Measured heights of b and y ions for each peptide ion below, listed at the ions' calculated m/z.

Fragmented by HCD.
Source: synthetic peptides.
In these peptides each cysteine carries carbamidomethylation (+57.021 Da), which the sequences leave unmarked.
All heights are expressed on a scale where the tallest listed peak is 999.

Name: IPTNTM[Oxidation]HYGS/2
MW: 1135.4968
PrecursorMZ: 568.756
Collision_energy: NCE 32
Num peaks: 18
106.050 20 y1
163.071 20 y2
211.144 100 b2
312.192 20 b3
326.135 80 y3
406.192 80 b7++
463.194 120 y4
463.687 10 y8++
487.724 40 b8++
512.214 999 y9++
516.234 40 b9++
610.229 40 y5
674.318 20 b6
711.277 60 y6
811.377 100 b7
825.320 150 y7
926.367 240 y8
1023.420 180 y9

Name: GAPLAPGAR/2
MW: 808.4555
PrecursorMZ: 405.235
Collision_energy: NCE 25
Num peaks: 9
129.066 20 b2
226.119 30 b3
339.203 20 b4
341.206 999 y7++
400.230 270 y4
410.240 30 b5
471.267 310 y5
584.352 130 y6
681.404 90 y7

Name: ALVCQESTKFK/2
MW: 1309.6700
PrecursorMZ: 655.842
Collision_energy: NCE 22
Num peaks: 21
147.113 120 y1
185.128 380 b2
284.197 160 b3
294.181 170 y2
422.276 50 y3
444.228 50 b4
509.255 50 b9++
514.247 390 y8++
523.324 40 y4
563.782 999 y9++
572.286 40 b5
582.790 20 b10++
610.356 140 y5
620.324 130 y10++
701.329 70 b6
739.398 130 y6
867.457 200 y7
889.408 50 b8
1027.488 490 y8
1126.556 200 y9
1164.572 110 b10

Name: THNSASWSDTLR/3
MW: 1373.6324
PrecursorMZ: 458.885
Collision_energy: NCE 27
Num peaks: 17
175.119 100 y1
239.114 200 b2
288.203 50 y2
296.158 40 y5++
299.633 20 b6++
353.157 60 b3
389.198 40 y6++
389.251 310 y3
392.672 10 b7++
440.189 110 b4
504.278 470 y4
511.226 170 b5
591.310 999 y5
598.258 300 b6
777.389 130 y6
784.337 40 b7
864.421 60 y7

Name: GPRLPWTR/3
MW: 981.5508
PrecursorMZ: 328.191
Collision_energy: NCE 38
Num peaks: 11
155.081 100 b2
156.095 90 b3++
175.119 470 y1
261.163 20 b5++
276.167 599 y2
311.183 999 b3
414.746 20 y6++
424.267 210 b4
462.246 410 y3
559.299 130 y4
672.383 10 y5

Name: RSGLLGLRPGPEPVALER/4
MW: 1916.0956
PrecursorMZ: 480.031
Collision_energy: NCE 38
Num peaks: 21
175.119 240 y1
301.162 40 b3
304.162 80 y2
342.706 70 y6++
414.246 240 b4
417.246 160 y3
427.272 130 b8++
488.283 719 y4
504.309 899 b10++
527.330 40 b5
552.835 80 b11++
584.352 60 b6
587.351 240 y5
617.357 999 b12++
665.883 30 b13++
667.383 20 y12++
684.404 260 y6
695.894 40 y13++
697.436 40 b7
837.489 30 y16++
853.537 20 b8

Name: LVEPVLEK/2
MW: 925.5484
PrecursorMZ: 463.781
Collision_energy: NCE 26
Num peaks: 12
147.113 30 y1
213.160 669 b2
276.155 50 y2
293.184 20 y5++
342.202 100 b3
389.239 90 y3
407.239 30 y7++
439.255 40 b4
488.308 20 y4
585.361 549 y5
714.403 999 y6
813.472 190 y7